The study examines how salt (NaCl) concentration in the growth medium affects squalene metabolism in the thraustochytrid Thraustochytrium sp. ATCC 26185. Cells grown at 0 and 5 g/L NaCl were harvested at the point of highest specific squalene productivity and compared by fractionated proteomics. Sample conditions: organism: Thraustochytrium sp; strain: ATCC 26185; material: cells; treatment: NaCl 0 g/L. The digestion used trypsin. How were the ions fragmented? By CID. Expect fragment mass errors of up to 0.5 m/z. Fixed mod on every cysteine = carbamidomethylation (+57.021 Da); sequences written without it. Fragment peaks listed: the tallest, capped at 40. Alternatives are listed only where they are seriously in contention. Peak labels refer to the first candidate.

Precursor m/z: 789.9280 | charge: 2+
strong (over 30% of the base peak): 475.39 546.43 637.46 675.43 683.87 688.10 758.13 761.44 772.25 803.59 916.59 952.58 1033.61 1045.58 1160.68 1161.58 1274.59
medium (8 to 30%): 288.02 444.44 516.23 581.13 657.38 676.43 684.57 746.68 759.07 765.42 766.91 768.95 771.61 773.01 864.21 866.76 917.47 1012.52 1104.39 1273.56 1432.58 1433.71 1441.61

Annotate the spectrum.
475.39 y5 | 516.23 b5-H2O | 546.43 y6 | 581.13 y11^2 | 637.46 y12^2 | 657.38 y7-H2O | 675.43 y7 | 676.43 y7 isotope | 688.10 y13^2 | 761.44 y14^2 | 803.59 y8 | 916.59 y9 | 917.47 y9 isotope | 1033.61 b9 | 1045.58 y10 | 1160.68 y11 | 1274.59 b12

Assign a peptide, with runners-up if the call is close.
GFTLDELKEAGISAK
Confidence in the match: 99%
Alternatives: nothing close

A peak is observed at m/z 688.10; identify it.
The signal at m/z 688.10 is annotated y13^2: the last 13 residues (TLDELKEAGISAK), charge 2+.

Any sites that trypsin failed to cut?
missed=1; after K8.

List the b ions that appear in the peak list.
b9 and b12.

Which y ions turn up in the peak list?
y5, y6, y7, y8, y9, y10, y11, y12, y13 and y14.